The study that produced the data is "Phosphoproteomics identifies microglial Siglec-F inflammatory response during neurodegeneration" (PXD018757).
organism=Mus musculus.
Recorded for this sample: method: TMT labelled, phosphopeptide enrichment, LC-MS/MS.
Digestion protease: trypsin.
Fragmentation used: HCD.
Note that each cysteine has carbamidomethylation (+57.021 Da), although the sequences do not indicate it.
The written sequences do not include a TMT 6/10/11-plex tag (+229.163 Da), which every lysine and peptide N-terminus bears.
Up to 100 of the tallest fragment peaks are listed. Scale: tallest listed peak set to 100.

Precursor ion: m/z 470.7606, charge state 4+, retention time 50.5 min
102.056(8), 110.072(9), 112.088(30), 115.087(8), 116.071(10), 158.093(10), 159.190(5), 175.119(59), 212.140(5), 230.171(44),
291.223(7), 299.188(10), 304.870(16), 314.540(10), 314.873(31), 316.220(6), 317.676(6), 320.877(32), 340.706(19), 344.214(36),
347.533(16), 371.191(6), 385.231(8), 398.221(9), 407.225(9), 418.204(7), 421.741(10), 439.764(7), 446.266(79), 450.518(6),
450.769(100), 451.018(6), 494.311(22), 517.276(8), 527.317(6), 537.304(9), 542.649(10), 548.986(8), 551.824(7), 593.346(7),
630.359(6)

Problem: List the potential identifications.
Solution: NPRT[Phospho]DKLVNER, confident, 99%

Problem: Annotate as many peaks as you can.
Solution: 446.266 precursor-H3PO4++++, 175.119 y1, 230.171 intact tag, 344.214 b1, 112.088 imm(R-NH3), 494.311 y6++, 340.706 b4-H3PO4++, 299.188 b3++, 158.093 y1-NH3, 398.221 b5-H3PO4++, 517.276 y4, 102.056 imm(E), 551.824 y7++, 418.204 y3, 593.346 y8-H3PO4++, 630.359 y5, 316.220 a1

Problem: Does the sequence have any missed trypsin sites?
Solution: 2 found, after R3 and K6.

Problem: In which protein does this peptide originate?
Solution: Sodium/potassium-transporting ATPase subunit alpha-3 (Atp1a3, Q6PIC6), residues 828 to 838.

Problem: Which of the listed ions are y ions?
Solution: y1, y3, y4, y5, y6 and y7.

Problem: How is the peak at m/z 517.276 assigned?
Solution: m/z 517.276 is assigned as y4, that is, the last 4 residues (VNER), charge 1+.